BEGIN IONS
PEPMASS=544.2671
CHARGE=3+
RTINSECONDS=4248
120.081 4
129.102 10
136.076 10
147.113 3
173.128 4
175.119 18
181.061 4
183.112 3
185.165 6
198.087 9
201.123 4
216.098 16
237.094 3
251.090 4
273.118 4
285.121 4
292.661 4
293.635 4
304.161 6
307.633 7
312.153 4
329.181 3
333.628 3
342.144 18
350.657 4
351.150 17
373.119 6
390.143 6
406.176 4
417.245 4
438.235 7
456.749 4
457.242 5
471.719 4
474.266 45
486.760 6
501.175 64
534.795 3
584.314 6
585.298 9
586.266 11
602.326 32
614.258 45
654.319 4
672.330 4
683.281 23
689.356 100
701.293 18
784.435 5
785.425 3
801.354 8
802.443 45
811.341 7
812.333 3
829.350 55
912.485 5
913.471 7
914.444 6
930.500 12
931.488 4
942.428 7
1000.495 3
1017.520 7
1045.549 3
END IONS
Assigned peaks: 173.128 = IS-28 internal; 175.119 = y1; 183.112 = IS-18 internal; 198.087 = b2-64; 201.123 = IS internal; 216.098 = SQ internal; 273.118 = SQG internal; 292.661 = y5-18^2+; 304.161 = y2; 329.181 = QIS internal; 373.119 = b3; 417.245 = y3; 456.749 = y8-18^2+; 457.242 = y4-17; 474.266 = y4; 501.175 = b4; 584.314 = y5-18; 585.298 = y5-17; 586.266 = a5; 602.326 = y5; 614.258 = b5; 672.330 = y6-17; 683.281 = b6-18; 689.356 = y6; 701.293 = b6; 784.435 = y7-18; 801.354 = a7; 802.443 = y7; 811.341 = b7-18; 829.350 = b7; 912.485 = y8-18; 913.471 = y8-17; 914.444 = a8; 930.500 = y8; 942.428 = b8; 1000.495 = y9-17
Ranking:
#1 M(ox)NE(-h2o)QISQLSQGIER: very likely, 85%
Modifications: oxidation on M1 and dehydration on E3
Formula: C66H111N21O25S
Calculated monoisotopic mass: 1629.7781 Da
Precursor error: +0.9 ppm
Residues whose order the peaks leave open: M1-E3

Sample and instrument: Sample origin: Bacillus atrophaeus ATCC 9372. Sample details: strain: ATCC 9372; material: spores; extract: SDS-PAGE single band, trypsin digest. Protease for the digest: trypsin. Instrument for these spectra: Q Exactive HF.